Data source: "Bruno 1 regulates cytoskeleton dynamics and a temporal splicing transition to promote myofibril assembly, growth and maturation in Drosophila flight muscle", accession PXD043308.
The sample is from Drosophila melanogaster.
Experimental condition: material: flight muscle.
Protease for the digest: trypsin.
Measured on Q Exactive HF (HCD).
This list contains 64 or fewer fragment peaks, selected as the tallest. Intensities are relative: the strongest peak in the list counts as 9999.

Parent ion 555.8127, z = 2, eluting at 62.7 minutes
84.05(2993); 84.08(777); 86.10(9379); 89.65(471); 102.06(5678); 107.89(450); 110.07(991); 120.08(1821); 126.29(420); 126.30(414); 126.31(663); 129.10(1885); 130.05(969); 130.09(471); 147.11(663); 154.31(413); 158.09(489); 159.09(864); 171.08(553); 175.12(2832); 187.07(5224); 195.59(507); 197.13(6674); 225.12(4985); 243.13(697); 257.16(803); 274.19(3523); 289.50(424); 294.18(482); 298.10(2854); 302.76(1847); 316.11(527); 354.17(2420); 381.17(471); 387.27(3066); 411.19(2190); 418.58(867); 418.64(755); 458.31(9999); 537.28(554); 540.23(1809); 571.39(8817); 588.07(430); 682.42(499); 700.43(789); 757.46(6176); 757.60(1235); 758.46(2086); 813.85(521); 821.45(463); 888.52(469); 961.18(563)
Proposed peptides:
  (-17.03)-QLEGEIAIVR 0.99
Mods: cyclisation to pyroglutamate on the N-terminus; Elemental formula: C49H83N13O16; Monoisotopic mass: 1109.6081 Da; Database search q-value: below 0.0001
Interpreted peaks: 458.31 = y4; 86.10 = imm. L/I; 571.39 = y5; 197.13 = a2; 757.46 = y7; 102.06 = imm. E; 187.07 = int. EG; 225.12 = b2; 274.19 = y2; 387.27 = y3; 84.05 = a1; 298.10 = int. EGE-H2O; 175.12 = y1; 354.17 = b3; 411.19 = b4; 540.23 = b5; 257.16 = y2-NH3; 700.43 = y6; 243.13 = int. LE; 316.11 = int. EGE; 682.42 = y6-H2O; 158.09 = y1-NH3